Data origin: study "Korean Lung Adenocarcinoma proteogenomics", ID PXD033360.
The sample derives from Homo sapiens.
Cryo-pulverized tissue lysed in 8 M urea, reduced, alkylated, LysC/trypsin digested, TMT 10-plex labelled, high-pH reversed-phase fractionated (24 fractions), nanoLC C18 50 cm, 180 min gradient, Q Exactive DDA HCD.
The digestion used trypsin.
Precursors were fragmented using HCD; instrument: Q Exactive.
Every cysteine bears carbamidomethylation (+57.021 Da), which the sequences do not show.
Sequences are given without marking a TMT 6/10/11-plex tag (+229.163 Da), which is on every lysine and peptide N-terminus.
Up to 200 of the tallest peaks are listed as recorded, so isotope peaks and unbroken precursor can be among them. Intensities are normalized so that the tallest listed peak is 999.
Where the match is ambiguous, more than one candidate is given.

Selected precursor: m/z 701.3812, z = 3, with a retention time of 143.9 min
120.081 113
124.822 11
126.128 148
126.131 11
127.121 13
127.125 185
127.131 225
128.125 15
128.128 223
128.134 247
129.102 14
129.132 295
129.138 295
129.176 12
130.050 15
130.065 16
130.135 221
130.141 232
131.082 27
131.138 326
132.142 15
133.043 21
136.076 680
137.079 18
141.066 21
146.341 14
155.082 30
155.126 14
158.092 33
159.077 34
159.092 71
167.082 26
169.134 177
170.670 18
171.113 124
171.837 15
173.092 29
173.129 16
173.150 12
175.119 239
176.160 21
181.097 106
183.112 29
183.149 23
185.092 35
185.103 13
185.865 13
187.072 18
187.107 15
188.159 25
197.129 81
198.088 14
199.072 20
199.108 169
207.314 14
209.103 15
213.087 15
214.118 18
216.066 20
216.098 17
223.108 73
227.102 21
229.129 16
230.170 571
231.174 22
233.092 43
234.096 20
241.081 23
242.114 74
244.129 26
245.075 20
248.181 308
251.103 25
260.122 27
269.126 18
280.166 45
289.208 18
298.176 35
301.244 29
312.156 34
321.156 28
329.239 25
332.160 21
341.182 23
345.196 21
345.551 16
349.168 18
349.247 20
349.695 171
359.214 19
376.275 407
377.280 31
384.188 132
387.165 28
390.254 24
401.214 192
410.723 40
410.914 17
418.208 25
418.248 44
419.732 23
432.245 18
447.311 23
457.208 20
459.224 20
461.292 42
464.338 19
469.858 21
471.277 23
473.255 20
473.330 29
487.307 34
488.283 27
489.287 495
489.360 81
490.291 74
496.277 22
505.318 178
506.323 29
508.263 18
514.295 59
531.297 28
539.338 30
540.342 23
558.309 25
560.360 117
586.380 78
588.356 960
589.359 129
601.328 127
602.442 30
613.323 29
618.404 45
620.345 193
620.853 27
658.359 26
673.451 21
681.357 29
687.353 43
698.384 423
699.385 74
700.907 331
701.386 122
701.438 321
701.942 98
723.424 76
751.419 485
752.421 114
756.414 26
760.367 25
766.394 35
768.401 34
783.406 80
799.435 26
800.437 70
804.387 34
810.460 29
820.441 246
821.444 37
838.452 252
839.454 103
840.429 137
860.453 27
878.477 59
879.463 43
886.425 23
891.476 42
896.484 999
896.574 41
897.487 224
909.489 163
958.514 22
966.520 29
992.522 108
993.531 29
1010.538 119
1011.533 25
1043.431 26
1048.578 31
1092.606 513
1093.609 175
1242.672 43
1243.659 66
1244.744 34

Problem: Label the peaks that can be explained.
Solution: 896.484 y8, 588.356 b4, 136.076 Imm-Y, 230.170 cleaved tag, 1092.606 y10, 489.287 b3, 751.419 b5, 698.384 y6, 131.138 reporter, 129.138 reporter, 129.132 reporter, 838.452 b6, 128.134 reporter, 820.441 b6-18, 175.119 y1, 130.141 reporter, 127.131 reporter, 897.487 y8 13C, 128.128 reporter, 130.135 reporter, 401.214 y3, 127.125 reporter, 169.134 internal-PV-28, 1093.609 y10 13C, 349.695 y6^2, 199.108 internal-TP, 909.489 b7, 126.128 reporter, 384.188 y3-17, 589.359 b4 13C, 601.328 y5, 171.113 internal-AV, 701.386 precursor^3, 1010.538 b8, 560.360 a4, 752.421 b5 13C, 992.522 b8-18, 181.097 internal-TP-18, 839.454 b6 13C, 197.129 internal-PV, 723.424 a5, 242.114 internal-SAT-18, 490.291 b3 13C, 699.385 y6 13C, 223.108 internal-YS-28, 514.295 y4, 878.477 y8-18, 280.166 internal-TPV-18, 418.248 b2, 879.463 y8-17, 233.092 internal-YS-18, 461.292 a3, 891.476 b7-18, 821.444 b6-18 13C, 298.176 internal-TPV, 185.092 internal-PS, 159.077 internal-SA, 158.092 y1-17, 155.082 internal-TA-18, 993.531 b8-18 13C, 173.092 internal-TA, 681.357 y6-17, 810.460 a6, 131.082 internal-SA-28, 260.122 internal-SAT, 799.435 y7, 167.082 internal-PS-18, 251.103 internal-YS, 1011.533 b8 13C, 390.254 a2, 341.182 y6-17^2, 471.277 b3-18, 496.277 internal-PTPSL, 231.174 cleaved tag 13C, 227.102 internal-PE, 141.066 internal-SA-18, 137.079 Imm-Y 13C, 289.208 a1, 128.125 reporter, 132.142 reporter 13C, 127.121 reporter, 126.131 reporter

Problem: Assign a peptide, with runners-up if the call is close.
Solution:
1. STAVYSATPVPTPSLPER: 0.99

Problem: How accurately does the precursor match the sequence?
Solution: The error is -1.9 ppm relative to the theoretical m/z of 701.3826.

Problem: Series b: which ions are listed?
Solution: b2, b3, b4, b5, b6, b7 and b8.